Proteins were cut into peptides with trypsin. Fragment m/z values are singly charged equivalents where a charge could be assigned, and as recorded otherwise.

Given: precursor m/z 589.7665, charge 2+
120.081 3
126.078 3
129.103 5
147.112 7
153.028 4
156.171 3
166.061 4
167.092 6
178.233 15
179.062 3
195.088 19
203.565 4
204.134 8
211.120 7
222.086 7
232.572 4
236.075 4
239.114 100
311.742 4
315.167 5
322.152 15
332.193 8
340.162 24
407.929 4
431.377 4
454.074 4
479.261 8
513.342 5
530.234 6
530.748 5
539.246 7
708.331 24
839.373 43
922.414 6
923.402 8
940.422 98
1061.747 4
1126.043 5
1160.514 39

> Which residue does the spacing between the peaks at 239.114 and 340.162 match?
Observed 101.048, residue mass 101.048, matched to threonine (T).

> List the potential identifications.
THTMGGDFQGK 99%

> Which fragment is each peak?
120.08 imm(F), 129.10 y1-H2O, 147.11 y1, 204.13 y2, 211.12 a2, 239.11 b2, 315.17 y3-NH3, 322.15 b3-H2O, 332.19 y3, 340.16 b3, 479.26 y4, 530.23 y10-H2O(2+), 539.25 y10(2+), 708.33 y7, 839.37 y8, 922.41 y9-H2O, 923.40 y9-NH3, 940.42 y9

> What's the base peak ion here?
That peak, m/z 239.114, is b2: the first 2 residues (TH), charge 1+.

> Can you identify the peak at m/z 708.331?
Identity of m/z 708.331: y7 - the last 7 residues (GGDFQGK), charge 1+.